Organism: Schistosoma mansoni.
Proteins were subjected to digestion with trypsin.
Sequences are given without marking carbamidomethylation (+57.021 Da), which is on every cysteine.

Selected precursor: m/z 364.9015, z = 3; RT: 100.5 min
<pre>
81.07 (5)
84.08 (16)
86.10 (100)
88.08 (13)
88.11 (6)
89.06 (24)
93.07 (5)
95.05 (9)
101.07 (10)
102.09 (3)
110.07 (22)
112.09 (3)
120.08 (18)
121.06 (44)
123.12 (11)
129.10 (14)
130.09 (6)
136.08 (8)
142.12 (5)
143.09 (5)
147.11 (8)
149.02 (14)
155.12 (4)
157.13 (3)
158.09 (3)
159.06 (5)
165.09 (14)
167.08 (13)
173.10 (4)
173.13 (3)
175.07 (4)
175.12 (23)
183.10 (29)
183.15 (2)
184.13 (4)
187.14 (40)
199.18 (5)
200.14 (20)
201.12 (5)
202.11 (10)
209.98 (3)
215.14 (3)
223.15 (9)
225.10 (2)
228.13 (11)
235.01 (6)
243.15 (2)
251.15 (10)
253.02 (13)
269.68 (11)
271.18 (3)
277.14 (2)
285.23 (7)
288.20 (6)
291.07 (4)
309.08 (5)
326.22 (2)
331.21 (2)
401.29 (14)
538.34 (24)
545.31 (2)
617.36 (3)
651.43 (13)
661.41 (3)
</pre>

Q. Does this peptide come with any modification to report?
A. No, there is none to report.

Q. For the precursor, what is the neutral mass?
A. The value is 1091.683 Da, the product of (m/z − 1.00728) and 3.

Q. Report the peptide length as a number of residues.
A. It contains 9 residues.

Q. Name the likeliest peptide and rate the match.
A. TINLIHILR (prob. 0.99)

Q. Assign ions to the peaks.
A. 175.12: y_1 +R, 288.20: y_2 +L, 401.29: y_3 +I, 538.34: y_4 +H, 269.68: y_4++, 651.43: y_5 +I, 326.22: y_5++, 215.14: b_2 +TI, 158.09: y_1-NH3, 271.18: y_2-NH3, 187.14: a_2, 86.10: imm. L/I, 110.07: imm. H, 112.09: imm. R-NH3

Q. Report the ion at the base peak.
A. The ion observed at m/z 86.10 is imm. L/I. It represents the immonium ion of leucine or isoleucine.

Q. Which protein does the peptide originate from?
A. Putative arp2/3 (A0A3Q0KL93), residues 244 to 252.